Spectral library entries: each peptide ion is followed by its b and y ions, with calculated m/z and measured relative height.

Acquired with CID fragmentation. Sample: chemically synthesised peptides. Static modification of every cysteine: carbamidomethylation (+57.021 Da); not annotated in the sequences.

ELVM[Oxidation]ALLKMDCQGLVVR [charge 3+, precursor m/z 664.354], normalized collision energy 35
-----
243.13 <10> (b2)
243.67 <1> (y4(2+))
274.19 <15> (y2)
336.21 <3> (y6(2+))
342.20 <4> (b3)
373.26 <33> (y3)
416.23 <8> (y7(2+))
457.77 <2> (b8(2+))
473.74 <8> (y8(2+))
486.34 <14> (y4)
489.24 <4> (b4)
523.29 <2> (b9(2+))
539.26 <8> (y9(2+))
543.36 <72> (y5)
560.27 <8> (b5)
580.81 <10> (b10(2+))
603.31 <65> (y10(2+))
671.42 <24> (y6)
673.36 <5> (b6)
716.39 <47> (y12(2+))
724.85 <49> (b12(2+))
751.91 <61> (y13(2+))
753.36 <17> (b13(2+))
786.44 <12> (b7)
809.90 <14> (b14(2+))
825.43 <100> (y14(2+))
831.45 <19> (y7)
859.44 <16> (b15(2+))
874.96 <65> (y15(2+))
908.97 <5> (b16(2+))
914.54 <2> (b8)
931.51 <3> (y16(2+))
946.48 <16> (y8)
1045.58 <3> (b9)
1077.52 <12> (y9)
1160.61 <2> (b10)
-----

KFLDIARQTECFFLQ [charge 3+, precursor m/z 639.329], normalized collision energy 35
-----
260.16 <4> (y2)
407.23 <1> (y3)
601.83 <3> (b10(2+))
681.85 <2> (b11(2+))
755.38 <10> (b12(2+))
828.91 <40> (b13(2+))
885.46 <100> (b14(2+))
-----

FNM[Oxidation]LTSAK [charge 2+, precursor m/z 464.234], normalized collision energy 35
-----
147.11 <4> (y1)
203.62 <1> (y4(2+))
218.15 <7> (y2)
262.12 <39> (b2)
305.18 <36> (y3)
333.68 <8> (y6(2+))
390.70 <19> (y7(2+))
406.23 <43> (y4)
409.15 <23> (b3)
519.31 <44> (y5)
522.24 <11> (b4)
623.29 <6> (b5)
666.35 <100> (y6)
710.32 <2> (b6)
780.39 <28> (y7)
781.35 <7> (b7)
-----

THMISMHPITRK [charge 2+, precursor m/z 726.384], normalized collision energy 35
-----
239.11 <35> (b2)
303.21 <2> (y2)
370.15 <72> (b3)
376.23 <1> (y6(2+))
404.26 <8> (y3)
468.21 <5> (b8(2+))
483.24 <25> (b4)
485.27 <5> (y8(2+))
517.35 <2> (y4)
524.76 <2> (b9(2+))
541.81 <4> (y9(2+))
570.27 <17> (b5)
575.28 <1> (b10(2+))
607.33 <59> (y10(2+))
614.40 <100> (y5)
653.33 <39> (b11(2+))
675.86 <14> (y11(2+))
701.31 <27> (b6)
751.46 <61> (y6)
838.37 <55> (b7)
882.50 <26> (y7)
935.42 <2> (b8)
969.53 <88> (y8)
1048.51 <9> (b9)
1082.61 <59> (y9)
1149.55 <3> (b10)
1213.65 <54> (y10)
1305.66 <2> (b11)
-----

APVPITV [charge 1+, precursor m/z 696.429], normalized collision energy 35
-----
219.13 <5> (y2)
268.17 <3> (b3)
365.22 <3> (b4)
429.27 <100> (y4)
478.30 <12> (b5)
528.34 <9> (y5)
579.35 <12> (b6)
625.39 <2> (y6)
-----

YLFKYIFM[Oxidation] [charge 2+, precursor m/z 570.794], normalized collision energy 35
-----
166.05 <2> (y1)
276.66 <1> (b4(2+))
277.15 <23> (b2)
313.12 <21> (y2)
424.22 <5> (b3)
426.21 <2> (y3)
432.72 <2> (y6(2+))
488.27 <2> (b7(2+))
489.26 <2> (y7(2+))
552.32 <13> (b4)
589.27 <5> (y4)
715.38 <3> (b5)
717.36 <15> (y5)
828.47 <29> (b6)
864.43 <100> (y6)
975.53 <18> (b7)
977.52 <4> (y7)
-----

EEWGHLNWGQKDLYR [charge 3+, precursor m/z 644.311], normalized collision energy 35
-----
259.09 <6> (b2)
283.65 <6> (y4(2+))
338.18 <3> (y2)
347.70 <6> (y5(2+))
440.24 <15> (y7(2+))
451.27 <32> (y3)
533.28 <29> (y8(2+))
566.29 <35> (y4)
590.30 <35> (y9(2+))
646.84 <21> (y10(2+))
694.39 <18> (y5)
715.37 <59> (y11(2+))
740.83 <6> (b12(2+))
743.88 <100> (y12(2+))
752.34 <3> (b6)
822.45 <6> (y6)
836.92 <88> (y13(2+))
866.38 <3> (b7)
879.47 <15> (y7)
901.44 <6> (y14(2+))
1065.55 <3> (y8)
-----